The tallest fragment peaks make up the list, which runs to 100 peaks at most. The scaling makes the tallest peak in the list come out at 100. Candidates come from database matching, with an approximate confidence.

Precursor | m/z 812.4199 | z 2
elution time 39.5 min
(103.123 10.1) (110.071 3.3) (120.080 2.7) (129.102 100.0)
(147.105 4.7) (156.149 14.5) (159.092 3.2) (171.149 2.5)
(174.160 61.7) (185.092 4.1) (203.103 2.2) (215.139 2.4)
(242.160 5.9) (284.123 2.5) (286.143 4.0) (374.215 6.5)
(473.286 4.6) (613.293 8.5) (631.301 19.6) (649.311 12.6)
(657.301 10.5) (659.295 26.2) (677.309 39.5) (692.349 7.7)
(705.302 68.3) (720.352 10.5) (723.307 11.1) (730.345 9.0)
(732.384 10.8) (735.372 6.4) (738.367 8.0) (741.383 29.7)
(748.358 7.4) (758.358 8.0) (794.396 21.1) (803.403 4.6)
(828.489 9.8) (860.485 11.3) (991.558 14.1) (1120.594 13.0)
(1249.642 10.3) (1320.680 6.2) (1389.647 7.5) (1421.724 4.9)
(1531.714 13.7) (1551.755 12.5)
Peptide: TTTAEEYELLVAQR [0.90]
Formula: C70H114N18O26; Precursor error: +6.2 ppm; Intensity explained: 13%; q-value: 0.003; Stretches of unproven order: E8-L10, A12-R14
Fragment annotation: 374.215 y3, 473.286 y4, 828.489 y7, 991.558 y8, 1120.594 y9, 1249.642 y10, 1320.680 y11, 1421.724 y12, 203.103 b2, 185.092 b2-H2O, 286.143 b3-H2O, 803.403 prec-H2O++

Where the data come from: Peptides were produced with trypsin as the protease.